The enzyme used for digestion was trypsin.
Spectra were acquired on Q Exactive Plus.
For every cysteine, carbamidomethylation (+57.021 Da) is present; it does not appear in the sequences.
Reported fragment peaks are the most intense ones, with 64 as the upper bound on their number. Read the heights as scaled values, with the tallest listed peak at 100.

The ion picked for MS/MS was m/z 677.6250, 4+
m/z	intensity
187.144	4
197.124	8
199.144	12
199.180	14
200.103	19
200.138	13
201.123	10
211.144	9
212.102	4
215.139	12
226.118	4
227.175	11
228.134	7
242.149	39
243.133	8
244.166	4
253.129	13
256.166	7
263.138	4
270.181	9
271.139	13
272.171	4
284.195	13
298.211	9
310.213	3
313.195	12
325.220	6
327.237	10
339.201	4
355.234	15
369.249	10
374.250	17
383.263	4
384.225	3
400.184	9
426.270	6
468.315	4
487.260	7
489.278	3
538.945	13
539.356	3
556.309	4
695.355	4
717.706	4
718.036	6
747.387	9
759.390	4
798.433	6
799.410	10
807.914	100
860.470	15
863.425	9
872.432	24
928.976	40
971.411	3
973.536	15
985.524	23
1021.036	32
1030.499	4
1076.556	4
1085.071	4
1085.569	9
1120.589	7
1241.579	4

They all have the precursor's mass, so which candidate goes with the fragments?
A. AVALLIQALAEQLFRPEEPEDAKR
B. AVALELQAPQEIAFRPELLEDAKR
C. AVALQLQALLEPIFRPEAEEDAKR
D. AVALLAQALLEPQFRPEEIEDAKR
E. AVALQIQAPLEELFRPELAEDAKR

D, which is AVALLAQALLEPQFRPEEIEDAKR.

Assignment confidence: 0.99
Peak annotations: 807.914 = y(13)++; 928.976 = y(15)++; 242.149 = b(3); 1021.036 = y(17)++; 872.432 = y(14)++; 985.524 = y(16)++; 200.103 = int. AQ; 374.250 = y(3); 355.234 = b(4); 199.180 = int. LL-CO; 284.195 = int. VAL; 200.138 = int. AK; 271.139 = int. AQA; 538.945 = y(13)+++; 215.139 = int. LE-CO; 227.175 = int. LL; 369.249 = int. ALLA; 799.410 = y(13)-NH3++; 327.237 = a(4); 298.211 = int. ALL; 747.387 = y(19)+++; 1085.569 = y(18)++ isotope; 863.425 = y(14)-H2O++; 243.133 = int. LE; 1120.589 = y(19)++; 426.270 = int. LLAQ; 226.118 = int. PQ; 759.390 = y(12)++; 1085.071 = y(18)++; 1076.556 = y(18)-NH3++; 695.355 = y(11)++; 468.315 = b(5); 539.356 = b(6); 489.278 = y(4); 384.225 = int. LAQA